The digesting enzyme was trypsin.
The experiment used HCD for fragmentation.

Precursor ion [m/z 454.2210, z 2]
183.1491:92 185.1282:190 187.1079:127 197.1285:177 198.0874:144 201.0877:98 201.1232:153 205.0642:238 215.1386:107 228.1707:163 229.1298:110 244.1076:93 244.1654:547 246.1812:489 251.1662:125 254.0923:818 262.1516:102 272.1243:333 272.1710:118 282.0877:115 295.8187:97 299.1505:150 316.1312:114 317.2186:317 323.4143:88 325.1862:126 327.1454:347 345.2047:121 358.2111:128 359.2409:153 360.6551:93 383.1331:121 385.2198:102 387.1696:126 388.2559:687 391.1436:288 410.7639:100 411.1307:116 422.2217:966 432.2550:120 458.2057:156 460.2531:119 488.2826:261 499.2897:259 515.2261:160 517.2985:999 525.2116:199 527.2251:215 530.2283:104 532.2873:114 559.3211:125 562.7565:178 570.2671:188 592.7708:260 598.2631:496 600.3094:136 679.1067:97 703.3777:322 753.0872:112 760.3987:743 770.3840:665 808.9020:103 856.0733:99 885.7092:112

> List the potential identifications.
M[+15.9949]GWEAAVK
Confidence: almost certain

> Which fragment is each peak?
205.0642 b2, 228.1707 y2-18, 246.1812 y2, 272.1243 int EAA, 317.2186 y3, 327.1454 b3-64, 387.1696 int WEA, 388.2559 y4, 391.1436 b3, 422.2217 precursor-64^2, 458.2057 int WEAA, 499.2897 y5-18, 517.2985 y5, 527.2251 b5-64, 598.2631 b6-64, 703.3777 y6, 760.3987 y7

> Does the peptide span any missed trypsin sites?
Zero.

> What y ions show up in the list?
y2, y3, y4, y5, y6 and y7.

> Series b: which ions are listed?
b2 and b3.

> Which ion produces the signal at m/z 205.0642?
m/z 205.0642 is labelled b2, which refers to the first 2 residues (MG), charge 1+.